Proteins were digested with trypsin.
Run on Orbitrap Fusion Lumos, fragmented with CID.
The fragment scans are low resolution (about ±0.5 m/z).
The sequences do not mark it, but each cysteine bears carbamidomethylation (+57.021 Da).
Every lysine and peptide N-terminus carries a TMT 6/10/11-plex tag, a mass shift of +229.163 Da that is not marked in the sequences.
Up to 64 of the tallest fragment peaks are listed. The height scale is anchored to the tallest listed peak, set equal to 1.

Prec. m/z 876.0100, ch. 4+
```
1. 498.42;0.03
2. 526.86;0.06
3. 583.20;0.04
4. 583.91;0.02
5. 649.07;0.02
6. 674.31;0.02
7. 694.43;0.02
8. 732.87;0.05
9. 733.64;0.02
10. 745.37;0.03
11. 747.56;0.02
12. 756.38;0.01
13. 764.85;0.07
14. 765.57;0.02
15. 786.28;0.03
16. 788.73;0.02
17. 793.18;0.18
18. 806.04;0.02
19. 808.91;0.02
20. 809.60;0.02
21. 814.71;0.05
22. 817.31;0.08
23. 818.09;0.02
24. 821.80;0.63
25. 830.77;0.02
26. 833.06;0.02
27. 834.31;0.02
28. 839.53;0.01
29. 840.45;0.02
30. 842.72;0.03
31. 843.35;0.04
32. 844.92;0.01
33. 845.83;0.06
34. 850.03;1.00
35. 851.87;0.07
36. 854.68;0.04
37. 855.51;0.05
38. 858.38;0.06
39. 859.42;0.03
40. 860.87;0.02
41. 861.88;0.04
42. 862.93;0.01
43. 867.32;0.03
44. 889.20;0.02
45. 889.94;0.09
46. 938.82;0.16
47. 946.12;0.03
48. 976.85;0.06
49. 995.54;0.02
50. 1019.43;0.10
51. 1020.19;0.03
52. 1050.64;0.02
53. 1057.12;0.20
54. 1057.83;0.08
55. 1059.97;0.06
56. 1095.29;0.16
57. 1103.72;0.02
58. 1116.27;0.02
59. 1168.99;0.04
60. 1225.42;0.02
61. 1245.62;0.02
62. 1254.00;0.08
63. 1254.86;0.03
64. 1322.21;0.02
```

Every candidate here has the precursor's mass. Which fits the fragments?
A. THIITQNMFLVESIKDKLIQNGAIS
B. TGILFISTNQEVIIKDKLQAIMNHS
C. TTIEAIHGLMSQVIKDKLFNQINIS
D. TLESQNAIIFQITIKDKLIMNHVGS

Candidate C: TTIEAIHGLMSQVIKDKLFNQINIS. Tally of matched b and y ions: 6 for A, 3 for B, 28 for C and 8 for D.

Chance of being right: 99%
Matched peaks: 498.42 [b7++], 526.86 [b8++], 745.37 [b5], 806.04 [b13++], 840.45 [b6-H2O], 858.38 [b6], 859.42 [b6 M+1], 889.94 [b18+++ or y11++], 938.82 [b19+++], 946.12 [y12++], 1019.43 [b21+++], 1057.12 [b22+++], 1095.29 [b23+++], 1254.00 [y18++]